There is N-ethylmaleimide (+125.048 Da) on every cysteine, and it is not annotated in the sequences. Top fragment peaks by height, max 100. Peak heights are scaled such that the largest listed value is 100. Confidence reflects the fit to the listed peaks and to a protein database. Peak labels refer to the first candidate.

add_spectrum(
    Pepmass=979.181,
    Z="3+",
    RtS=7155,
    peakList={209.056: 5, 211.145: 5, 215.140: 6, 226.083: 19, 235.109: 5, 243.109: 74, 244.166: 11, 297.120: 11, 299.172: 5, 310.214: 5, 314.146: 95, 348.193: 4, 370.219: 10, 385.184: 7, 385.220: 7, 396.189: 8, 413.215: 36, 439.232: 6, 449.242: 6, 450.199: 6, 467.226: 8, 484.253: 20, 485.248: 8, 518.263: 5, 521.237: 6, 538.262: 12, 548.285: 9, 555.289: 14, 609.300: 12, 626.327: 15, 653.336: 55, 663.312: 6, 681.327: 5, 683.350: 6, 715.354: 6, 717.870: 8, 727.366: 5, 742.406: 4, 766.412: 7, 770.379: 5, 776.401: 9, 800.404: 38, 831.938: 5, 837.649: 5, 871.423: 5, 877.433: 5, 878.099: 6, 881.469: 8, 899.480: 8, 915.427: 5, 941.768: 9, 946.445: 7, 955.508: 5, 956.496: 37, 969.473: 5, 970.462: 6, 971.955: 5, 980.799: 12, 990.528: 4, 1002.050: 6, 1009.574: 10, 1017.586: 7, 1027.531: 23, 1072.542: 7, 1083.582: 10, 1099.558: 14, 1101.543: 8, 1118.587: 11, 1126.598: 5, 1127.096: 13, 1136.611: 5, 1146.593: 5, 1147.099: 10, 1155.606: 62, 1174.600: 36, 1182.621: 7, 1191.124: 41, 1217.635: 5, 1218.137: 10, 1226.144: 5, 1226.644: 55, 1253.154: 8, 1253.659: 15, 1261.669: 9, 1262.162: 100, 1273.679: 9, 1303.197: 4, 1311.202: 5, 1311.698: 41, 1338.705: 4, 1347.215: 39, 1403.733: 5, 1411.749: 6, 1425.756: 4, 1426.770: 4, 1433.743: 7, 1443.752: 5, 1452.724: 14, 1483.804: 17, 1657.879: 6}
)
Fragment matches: 370.219: y3 +QSK[Label:13C(6)15N(2)], 485.248: y4 +D, 653.336: y6 +PA, 800.404: y7 +F, 899.480: y8 +V, 956.496: y9 +G, 1027.531: y10 +A, 1174.600: y11 +F, 1273.679: y12 +V, 1483.804: y14 +PL, 742.406: y14^2, 1002.050: y18^2, 1083.582: y19^2 +Y, 1127.096: y20^2 +S, 1155.606: y21^2 +G, 1191.124: y22^2 +A, 1226.644: y23^2 +A, 1262.162: y24^2 +A, 1311.698: y25^2 +V, 1347.215: y26^2 +A, 243.109: b2 +NQ, 314.146: b3 +A, 413.215: b4 +V, 484.253: b5 +A, 555.289: b6 +A, 626.327: b7 +A, 683.350: b8 +G, 770.379: b9 +S, 1099.558: b11 +YR[Label:13C(6)15N(4)], 1452.724: b14 +PQQ, 831.938: b16^2 +PL, 881.469: b17^2 +V, 990.528: b19^2 +FA, 1226.144: b24^2, 1118.587: y20-NH3^2, 1146.593: y21-H2O^2, 1147.099: y21-NH3^2, 1182.621: y22-NH3^2, 1218.137: y23-NH3^2, 1253.154: y24-H2O^2, 1253.659: y24-NH3^2, 226.083: b2-NH3, 297.120: b3-NH3, 396.189: b4-NH3, 467.226: b5-NH3, 538.262: b6-NH3, 609.300: b7-NH3, 915.427: b10-H2O, 1217.635: b24-NH3^2, 385.220: a4, 211.145: internal PL, 299.172: internal QAV, 310.214: internal PLV
What it could be:
1. NQAVAAAGSYR[Label:13C(6)15N(4)]PQQPLVFAGVFPADQSK[Label:13C(6)15N(2)]: 99%
Modifications: a heavy SILAC label on R11 and a heavy SILAC label on K28; Intensity explained: 79%; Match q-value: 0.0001; Precursor neutral mass: 2934.521 Da; Order not shown by the fragments: N1-Q2, P12-Q14, P15-L16, P23-A24, Q26-K28

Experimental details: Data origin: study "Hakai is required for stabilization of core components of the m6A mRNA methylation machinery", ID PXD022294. The sample originates from Drosophila melanogaster. Conditions of this sample: strain: S2R+; material: cells; silac mix: Hakai knockdown (heavy) vs lacZ control knockdown (light), forward. The proteins were cleaved with trypsin. Peptides were fragmented with HCD and the spectra were recorded on Q Exactive Plus.